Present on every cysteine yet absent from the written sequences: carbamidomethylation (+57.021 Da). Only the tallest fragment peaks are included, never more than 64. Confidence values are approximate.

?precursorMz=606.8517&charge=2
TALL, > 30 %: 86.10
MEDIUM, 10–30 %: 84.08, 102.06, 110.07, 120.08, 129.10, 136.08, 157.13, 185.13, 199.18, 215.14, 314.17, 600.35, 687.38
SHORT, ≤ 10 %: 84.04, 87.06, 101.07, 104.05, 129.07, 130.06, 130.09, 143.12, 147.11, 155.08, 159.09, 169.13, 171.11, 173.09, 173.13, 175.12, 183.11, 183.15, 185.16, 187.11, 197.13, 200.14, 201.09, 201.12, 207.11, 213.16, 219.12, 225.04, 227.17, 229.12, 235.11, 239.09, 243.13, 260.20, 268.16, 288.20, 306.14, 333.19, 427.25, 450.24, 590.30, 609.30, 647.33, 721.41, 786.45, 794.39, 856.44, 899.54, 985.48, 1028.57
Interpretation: LAEIVSPGLWK
Confidence in the match: very strong
PTMs: none | Chemical formula: C58H93N13O15 | Monoisotopic mass: 1211.6914 Da | Matched intensity: 60% | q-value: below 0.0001
Peak assignments: 84.04 (E-H2O immonium), 84.08 (K-NH3 immonium), 86.10 (L/I immonium), 102.06 (E immonium), 129.10 (y1-H2O), 130.09 (y1-NH3), 143.12 (int(GL-CO)), 147.11 (y1), 155.08 (int(PG)), 157.13 (a2), 159.09 (W immonium), 171.11 (int(GL)), 173.09 (int(AE-CO)), 185.13 (b2), 185.16 (int(IV-CO)), 187.11 (int(VS)), 201.09 (int(AE)), 213.16 (int(IV)), 215.14 (int(EI-CO)), 243.13 (int(EI)), 268.16 (int(PGL)), 314.17 (b3), 333.19 (y2), 427.25 (b4), 600.35 (y5), 687.38 (y6), 786.45 (y7), 1028.57 (y9)

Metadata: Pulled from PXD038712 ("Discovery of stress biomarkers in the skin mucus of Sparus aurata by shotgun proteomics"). Species sampled: Sparus aurata. Conditions of this sample: material: skin mucus; treatment: hypoxia. Digestion: trypsin. Recorded on Q Exactive.